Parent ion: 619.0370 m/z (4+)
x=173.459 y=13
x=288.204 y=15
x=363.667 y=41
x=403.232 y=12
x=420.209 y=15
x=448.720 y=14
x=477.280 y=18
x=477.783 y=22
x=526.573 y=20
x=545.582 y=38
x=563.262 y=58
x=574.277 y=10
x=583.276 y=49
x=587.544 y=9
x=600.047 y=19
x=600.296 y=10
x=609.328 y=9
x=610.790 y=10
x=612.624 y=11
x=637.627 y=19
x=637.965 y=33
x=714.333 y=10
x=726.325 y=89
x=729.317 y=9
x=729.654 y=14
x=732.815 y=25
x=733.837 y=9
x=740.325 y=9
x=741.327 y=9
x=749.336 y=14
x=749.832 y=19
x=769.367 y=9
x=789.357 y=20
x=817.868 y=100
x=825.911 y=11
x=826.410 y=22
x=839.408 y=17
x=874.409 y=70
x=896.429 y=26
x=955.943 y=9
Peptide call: C[Carbamidomethyl]ASTTHELHSPENLGLYC[Carbamidomethyl]DIR (confidence 90%)
Molecular formula: C103H161N31O36S2
Monoisotopic mass: 2472.1162 Da
Precursor error: +1.1 ppm
Explained intensity: 74%
Backbone bonds with an ion: 7 of 20
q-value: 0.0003
Protein's organism: Mus musculus
Stretches of unproven order: C1-N13, I20-R21
Ions assigned: 288.20 (y2), 363.67 (y5^2+), 403.23 (y3), 420.21 (y6^2+), 448.72 (y7^2+), 526.57 (b14^3+), 545.58 (b15^3+), 563.26 (y4), 583.28 (b16^3+), 637.63 (b17^3+), 637.97 (b17^3+ 13C), 726.33 (y5), 729.32 (b19^3+), 729.65 (b19^3+ 13C), 732.82 (b13^2+), 789.36 (b14^2+), 817.87 (b15^2+), 839.41 (y6), 874.41 (b16^2+), 896.43 (y7), 955.94 (b17^2+)

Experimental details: The sample analysed here came from Mus musculus. Recorded for this sample: run type: fraction series; strain: C57BL/6; material: cerebellum; extract: synaptosome fraction; treatment: DSSO cross-linking; fraction: SCX fraction 19. The enzyme used for digestion was trypsin. The mass spectrometer used was LTQ Orbitrap Elite, with CID as the fragmentation method.